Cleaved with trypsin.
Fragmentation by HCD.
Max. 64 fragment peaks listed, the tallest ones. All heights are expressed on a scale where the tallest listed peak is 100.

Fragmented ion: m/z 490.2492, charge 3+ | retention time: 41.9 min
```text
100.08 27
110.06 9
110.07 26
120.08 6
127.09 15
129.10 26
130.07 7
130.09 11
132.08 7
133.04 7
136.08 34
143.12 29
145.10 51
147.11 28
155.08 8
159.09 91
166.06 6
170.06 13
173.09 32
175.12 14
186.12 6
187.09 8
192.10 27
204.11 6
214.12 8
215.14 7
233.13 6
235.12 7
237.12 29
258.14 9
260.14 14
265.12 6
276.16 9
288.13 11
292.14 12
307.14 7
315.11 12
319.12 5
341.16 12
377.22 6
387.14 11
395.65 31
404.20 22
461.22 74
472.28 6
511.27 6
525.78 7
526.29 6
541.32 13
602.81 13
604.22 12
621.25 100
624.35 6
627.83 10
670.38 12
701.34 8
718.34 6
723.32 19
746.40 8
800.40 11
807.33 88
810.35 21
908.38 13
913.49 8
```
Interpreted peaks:
  147.11 y1 +K
  541.32 y5
  701.34 y6 +C[+57.0215]
  800.40 y7 +V
  913.49 y8 +I
  525.78 y9++ +H
  602.81 y11++ +PG
  265.12 b2 +YT
  129.10 y1-H2O
  130.09 y1-NH3
  237.12 a2
  110.07 immonium H
  133.04 immonium C(cam)
  136.08 immonium Y
Possible sequences: {"YTPGHIVC[+57.0215]VGTHK": "99%"}
Mods: carbamidomethylation on C8; Chemical formula: C65H101N19O18S; Mass error: -2.4 ppm; Backbone bonds with an ion: 7 of 12; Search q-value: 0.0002